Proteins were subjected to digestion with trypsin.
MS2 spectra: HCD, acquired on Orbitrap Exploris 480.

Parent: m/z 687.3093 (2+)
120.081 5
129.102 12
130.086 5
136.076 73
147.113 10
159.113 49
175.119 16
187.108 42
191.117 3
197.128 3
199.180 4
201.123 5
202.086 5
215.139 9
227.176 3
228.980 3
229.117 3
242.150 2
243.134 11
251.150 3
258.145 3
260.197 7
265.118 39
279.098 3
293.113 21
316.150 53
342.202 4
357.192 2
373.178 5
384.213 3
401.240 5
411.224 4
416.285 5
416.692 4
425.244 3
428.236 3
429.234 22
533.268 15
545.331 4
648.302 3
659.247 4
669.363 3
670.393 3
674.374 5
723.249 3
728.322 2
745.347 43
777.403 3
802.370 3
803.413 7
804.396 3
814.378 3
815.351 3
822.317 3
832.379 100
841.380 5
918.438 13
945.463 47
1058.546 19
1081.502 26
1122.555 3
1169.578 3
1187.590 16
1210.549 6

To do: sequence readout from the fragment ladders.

With m/z 687.3093 and charge 2+, the precursor has a neutral mass of 1372.604 Da.

y series, read from the C-terminus, starting from water plus a proton (19.018):
y1 147.113: +128.095 = K
y2 260.197: +113.084 = L/I
y? 416.285: +156.088 = tentatively R, or G + V, order unknown
y? 545.331: +129.046 = E
y? 674.374: +129.043 = E
y? 803.413: +129.039 = E
y? 918.438: +115.025 = D
y? 1081.502: +163.064 = Y
y? 1210.549: +129.047 = E
Between the last y ion and the whole peptide (MH+): 163.06 = Y

Combined: YEYDEEE(156.088 Da)LK. These steps give only the mass of each gap. I and L are not distinguished.

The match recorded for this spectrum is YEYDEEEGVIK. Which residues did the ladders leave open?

Gap 156.088 -> GV (156.090)
Its calculated mass is 1372.603 Da, and the precursor gives 1372.604.

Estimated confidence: very high, 99%
Peaks accounted for:
m/z 136.076: Imm-Y
m/z 265.118: a2
m/z 1081.502: y9
m/z 293.113: b2
m/z 918.438: y8
m/z 129.102: y1-18
m/z 147.113: y1
m/z 803.413: y7
m/z 260.197: y2
m/z 1210.549: y10
m/z 130.086: y1-17
m/z 674.374: y6
m/z 416.285: y4
m/z 545.331: y5